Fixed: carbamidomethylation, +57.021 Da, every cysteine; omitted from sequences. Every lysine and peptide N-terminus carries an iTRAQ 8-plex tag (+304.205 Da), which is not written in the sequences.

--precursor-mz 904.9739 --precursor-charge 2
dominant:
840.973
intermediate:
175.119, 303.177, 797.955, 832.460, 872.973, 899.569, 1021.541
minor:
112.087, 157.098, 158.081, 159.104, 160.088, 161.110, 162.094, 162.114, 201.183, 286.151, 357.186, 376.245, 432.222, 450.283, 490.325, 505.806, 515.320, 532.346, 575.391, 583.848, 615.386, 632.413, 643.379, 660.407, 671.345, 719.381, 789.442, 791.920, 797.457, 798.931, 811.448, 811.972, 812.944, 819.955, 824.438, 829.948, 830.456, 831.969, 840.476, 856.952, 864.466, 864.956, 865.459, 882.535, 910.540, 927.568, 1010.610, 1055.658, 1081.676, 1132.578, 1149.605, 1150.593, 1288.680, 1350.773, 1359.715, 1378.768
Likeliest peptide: ARQPGIM(+15.99)VGM(+15.99)EQR
Estimated confidence: almost certain
Modified residues: oxidation on M7 and oxidation on M10
Theoretical neutral mass: 1807.9340 Da
Share of listed intensity explained: 29%
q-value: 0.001
Precursor neutral mass: 1807.933 Da
Residues the ladder does not order: P4-I6, M7-M10
Marked peaks: imm R-NH3 at 112.087; y1 at 175.119; y2-NH3 at 286.151; y2 at 303.177; b1 at 376.245; y3 at 432.222; b2-NH3 at 515.320; b2 at 532.346; a3 at 632.413; b3-NH3 at 643.379; b3 at 660.407; y6-CH4SO at 671.345; b5-NH3 at 797.457; prec-CH4SO²⁺ at 872.973; a6 at 899.569; b6-NH3 at 910.540; b6 at 927.568; b7-CH4SO at 1010.610; b10-H2O at 1359.715

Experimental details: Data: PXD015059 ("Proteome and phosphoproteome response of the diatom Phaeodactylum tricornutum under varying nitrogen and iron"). Sample species: Phaeodactylum tricornutum. Sample conditions: material: cells. Cleaved with trypsin. Acquisition instrument: LTQ Orbitrap Velos.